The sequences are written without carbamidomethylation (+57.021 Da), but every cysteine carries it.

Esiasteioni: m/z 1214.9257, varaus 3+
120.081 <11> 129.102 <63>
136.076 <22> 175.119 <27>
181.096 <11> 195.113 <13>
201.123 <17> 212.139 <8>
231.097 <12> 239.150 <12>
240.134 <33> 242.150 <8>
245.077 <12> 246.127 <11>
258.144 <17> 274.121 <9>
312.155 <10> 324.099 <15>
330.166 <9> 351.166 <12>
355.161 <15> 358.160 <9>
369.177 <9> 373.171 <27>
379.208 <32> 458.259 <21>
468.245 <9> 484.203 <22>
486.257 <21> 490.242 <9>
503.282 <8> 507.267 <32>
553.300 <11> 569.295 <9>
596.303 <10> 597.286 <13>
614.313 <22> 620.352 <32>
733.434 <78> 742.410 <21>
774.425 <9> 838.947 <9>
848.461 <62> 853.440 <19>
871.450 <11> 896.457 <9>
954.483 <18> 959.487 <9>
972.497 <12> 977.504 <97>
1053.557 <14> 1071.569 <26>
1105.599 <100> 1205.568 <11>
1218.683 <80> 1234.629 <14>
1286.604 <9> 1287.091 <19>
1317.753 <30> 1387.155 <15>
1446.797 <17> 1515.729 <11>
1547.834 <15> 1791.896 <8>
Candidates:
1. KEDIQKETVYCLNDDDETEVLKEDIIQGFR	near certain, 99%
Formula: C156H248N40O58S
Error: +4.0 ppm
Protein match: X-ray repair cross-complementing protein 5 (XRCC5, P13010)
Residues: 286-315
Precursor neutral mass: 3641.755 Da
Residues whose order the peaks leave open: K1-E2, C11-D15, G28-F29
Fragment matches:
- 175.119: y1 +R
- 379.208: y3 +GF
- 507.267: y4 +Q
- 620.352: y5 +I
- 733.434: y6 +I
- 848.461: y7 +D
- 977.504: y8 +E
- 1105.599: y9 +K
- 553.300: y9^2
- 1218.683: y10 +L
- 1317.753: y11 +V
- 1446.797: y12 +E
- 1547.834: y13 +T
- 774.425: y13^2
- 838.947: y14^2 +E
- 1791.896: y15 +D
- 896.457: y15^2
- 1286.604: y21^2
- 258.144: b2 +KE
- 373.171: b3 +D
- 486.257: b4 +I
- 614.313: b5 +Q
- 742.410: b6 +K
- 871.450: b7 +E
- 972.497: b8 +T
- 1071.569: b9 +V
- 1234.629: b10 +Y
- 490.242: y4-NH3
- 959.487: y8-H2O
- 240.134: b2-H2O
- 355.161: b3-H2O
- 468.245: b4-H2O
- 596.303: b5-H2O
- 597.286: b5-NH3
- 853.440: b7-H2O
- 954.483: b8-H2O
- 1053.557: b9-H2O
- 458.259: a4
- 201.123: internal-TV
- 231.097: internal-ET
- 242.150: internal-IQ
- 245.077: internal-ED
- 246.127: internal-CL-CO
- 274.121: internal-CL
- 312.155: internal-ETV-H2O
- 324.099: internal-YC
- 330.166: internal-ETV
- 358.160: internal-EDI
- 120.081: imm. F
- 136.076: imm. Y

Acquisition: The sample was obtained from Homo sapiens. The sample: strain: SW480; material: cells; health: colon carcinoma; treatment: KP1339; extract: cytoplasmic fraction; method: Q Exactive shotgun proteomics. Proteolysis was carried out with trypsin. Which fragmentation method? HCD.